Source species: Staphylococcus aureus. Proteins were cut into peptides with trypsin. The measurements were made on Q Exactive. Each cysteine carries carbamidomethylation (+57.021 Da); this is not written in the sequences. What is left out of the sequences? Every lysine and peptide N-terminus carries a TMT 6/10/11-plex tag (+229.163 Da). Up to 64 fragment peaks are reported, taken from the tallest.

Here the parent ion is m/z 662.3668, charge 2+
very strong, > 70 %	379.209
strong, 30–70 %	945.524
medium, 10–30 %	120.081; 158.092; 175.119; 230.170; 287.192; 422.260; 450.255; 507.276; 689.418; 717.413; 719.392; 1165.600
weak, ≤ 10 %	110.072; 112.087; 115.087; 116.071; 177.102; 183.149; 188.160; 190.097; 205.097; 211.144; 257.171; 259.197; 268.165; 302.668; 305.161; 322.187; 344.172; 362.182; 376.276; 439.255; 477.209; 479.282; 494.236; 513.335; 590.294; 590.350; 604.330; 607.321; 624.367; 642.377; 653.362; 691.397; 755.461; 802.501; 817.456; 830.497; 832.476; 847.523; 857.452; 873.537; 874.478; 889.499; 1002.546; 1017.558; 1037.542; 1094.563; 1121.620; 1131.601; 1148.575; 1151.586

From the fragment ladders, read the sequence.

The precursor at m/z 662.3668 with charge 2+ has a neutral mass of 1322.719 Da.

y ladder (C-terminus first), start = water + proton (19.018):
y1 175.119: +156.101 = R
y2 322.187: +147.068 = F
y3 379.209: +57.022 = G
y4 494.236: +115.027 = D
y5 607.321: +113.085 = L/I
y7 817.456: +210.135 = a gap that may be L/I + P (this step gives no order)
y8 874.478: +57.022 = G
y9 1037.542: +163.064 = Y
From the last y ion up to MH+: 286.18 = G with the terminal +229.16

b series, read from the N-terminus, starting from a proton (1.007):
b1 287.192: +286.185 = G with the terminal +229.16
b2 450.255: +163.063 = Y
b3 507.276: +57.021 = G
b4 604.330: +97.054 = P
b5 717.413: +113.083 = L/I
b6 830.497: +113.084 = L/I
b7 945.524: +115.027 = D
b8 1002.546: +57.022 = G
Mass difference, last b ion to MH+ minus H2O: 303.17 = a gap that may be F + R (this step gives no order)

The peptide comes out as GYGPLLDGFR, calculated mass 1322.719 Da. These steps cannot tell L from I.

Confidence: 99%
Fragment ions: 112.087 -> imm R-NH3; 120.081 -> imm F; 158.092 -> y1-NH3; 175.119 -> y1; 177.102 -> int. GF-CO; 183.149 -> int. PL-CO; 205.097 -> int. GF; 211.144 -> int. PL; 230.170 -> intact tag; 259.197 -> a1; 268.165 -> int. GPL; 287.192 -> b1; 305.161 -> y2-NH3; 322.187 -> y2; 362.182 -> y3-NH3; 379.209 -> y3; 422.260 -> a2; 439.255 -> int. PLLD; 450.255 -> b2; 477.209 -> y4-NH3; 479.282 -> a3; 494.236 -> y4; 507.276 -> b3; 590.294 -> y5-NH3; 604.330 -> b4; 607.321 -> y5; 653.362 -> precursor-H2O(2+); 689.418 -> a5; 717.413 -> b5; 802.501 -> a6; 817.456 -> y7; 830.497 -> b6; 857.452 -> y8-NH3; 874.478 -> y8; 945.524 -> b7; 1002.546 -> b8; 1037.542 -> y9; 1131.601 -> b9-H2O